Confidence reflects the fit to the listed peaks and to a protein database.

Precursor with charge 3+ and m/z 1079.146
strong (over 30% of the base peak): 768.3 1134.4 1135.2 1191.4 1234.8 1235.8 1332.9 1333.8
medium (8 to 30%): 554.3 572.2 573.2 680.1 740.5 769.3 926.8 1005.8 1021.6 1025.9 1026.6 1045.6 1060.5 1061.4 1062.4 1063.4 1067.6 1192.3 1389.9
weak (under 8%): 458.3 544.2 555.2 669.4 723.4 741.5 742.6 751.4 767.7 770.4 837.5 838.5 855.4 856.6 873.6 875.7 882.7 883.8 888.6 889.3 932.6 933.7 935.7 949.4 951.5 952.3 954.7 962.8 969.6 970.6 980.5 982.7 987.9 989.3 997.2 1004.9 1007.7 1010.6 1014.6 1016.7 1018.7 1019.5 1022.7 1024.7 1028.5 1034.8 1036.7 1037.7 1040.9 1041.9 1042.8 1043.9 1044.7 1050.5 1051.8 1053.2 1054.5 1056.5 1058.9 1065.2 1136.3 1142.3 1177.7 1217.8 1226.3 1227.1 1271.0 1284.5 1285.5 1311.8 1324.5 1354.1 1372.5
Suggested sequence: [Gln->pyro-Glu]-QC[Carbamidomethyl]ADNPVSNPC[Carbamidomethyl]LFEYVYFARPDSFIDK
P(correct): 0.90
Next best: none in contention
Modifications: cyclisation to pyroglutamate on the N-terminus, carbamidomethylation on C2 and carbamidomethylation on C11
Monoisotopic mass: 3234.4427 Da
Observed mass: 3234.416 Da
Order not shown by the fragments: Q1-D4, P6-V7, P10-C11, L12-V16, Y17-K27
Ion assignments: {"b(4)": 458.3, "b(5)": 572.2, "b(5) iso1": 573.2, "y(11)++": 680.1, "b(7)": 768.3, "b(7) iso1": 769.3, "b(8)": 855.4, "b(8) iso1": 856.6, "y(23)+++": 926.8, "y(16)++": 1005.8, "y(18)++": 1134.4, "y(19)++": 1191.4, "y(20)++": 1234.8, "y(22)++": 1332.9, "y(23)++": 1389.9}

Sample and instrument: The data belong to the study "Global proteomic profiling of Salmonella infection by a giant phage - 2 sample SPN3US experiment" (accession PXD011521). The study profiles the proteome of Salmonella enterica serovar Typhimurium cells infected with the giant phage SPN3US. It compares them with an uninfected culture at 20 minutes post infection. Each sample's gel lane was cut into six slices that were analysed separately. Cleaved with trypsin. MS used: LTQ Orbitrap Velos. Fragment m/z values are accurate only to about 0.5.